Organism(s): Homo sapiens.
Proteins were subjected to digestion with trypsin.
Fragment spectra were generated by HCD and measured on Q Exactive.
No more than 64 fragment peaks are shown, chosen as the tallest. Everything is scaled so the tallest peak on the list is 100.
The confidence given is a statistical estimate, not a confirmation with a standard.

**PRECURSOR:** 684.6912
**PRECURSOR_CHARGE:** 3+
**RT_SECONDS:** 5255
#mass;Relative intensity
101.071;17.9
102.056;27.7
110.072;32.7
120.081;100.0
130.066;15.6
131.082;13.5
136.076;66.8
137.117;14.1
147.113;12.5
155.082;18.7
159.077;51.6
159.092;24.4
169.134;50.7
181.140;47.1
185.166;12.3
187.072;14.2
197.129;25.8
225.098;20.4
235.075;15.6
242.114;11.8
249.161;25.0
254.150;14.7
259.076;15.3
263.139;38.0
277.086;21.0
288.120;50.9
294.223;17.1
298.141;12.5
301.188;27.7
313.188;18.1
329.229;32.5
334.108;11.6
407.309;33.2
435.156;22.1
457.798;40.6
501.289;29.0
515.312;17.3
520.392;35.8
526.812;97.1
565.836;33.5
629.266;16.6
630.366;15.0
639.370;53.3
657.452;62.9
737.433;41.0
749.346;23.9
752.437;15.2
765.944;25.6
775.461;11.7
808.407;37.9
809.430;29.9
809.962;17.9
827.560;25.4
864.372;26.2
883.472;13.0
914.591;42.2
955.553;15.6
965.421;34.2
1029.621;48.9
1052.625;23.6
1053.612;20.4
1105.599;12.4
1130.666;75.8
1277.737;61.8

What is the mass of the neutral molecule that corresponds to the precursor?
Evaluating 3 × (m/z − 1.00728) gives 2051.052 Da.

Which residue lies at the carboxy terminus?
It is arginine (R).

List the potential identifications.
TGEM(ox)SGPVFTDSGIHIILR(+6)
Chance of being right: 99%
Other candidates: none close

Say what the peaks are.
181.140: y1; 294.223: y2; 407.309: y3; 520.392: y4; 657.452: y5; 329.229: y5²⁺; 827.560: y7; 914.591: y8; 457.798: y8²⁺; 1029.621: y9; 515.312: y9²⁺; 1130.666: y10; 565.836: y10²⁺; 1277.737: y11; 639.370: y11²⁺; 737.433: y13²⁺; 765.944: y14²⁺; 159.077: b2; 288.120: b3; 435.156: b4; 630.366: y11-H2O²⁺; 131.082: a2; 155.082: internal-GP; 169.134: internal-PV-CO; 187.072: internal-GE; 197.129: internal-PV; 235.075: internal-M(ox)S; 242.114: internal-SGP; 254.150: internal-GPV; 259.076: internal-EM(ox)-H2O; 277.086: internal-EM(ox); 334.108: internal-GEM(ox); 102.056: Imm-E; 110.072: Imm-H; 120.081: Imm-F

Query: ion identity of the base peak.
The peak at m/z 120.081 is assigned to Imm-F, which represents the immonium ion of phenylalanine.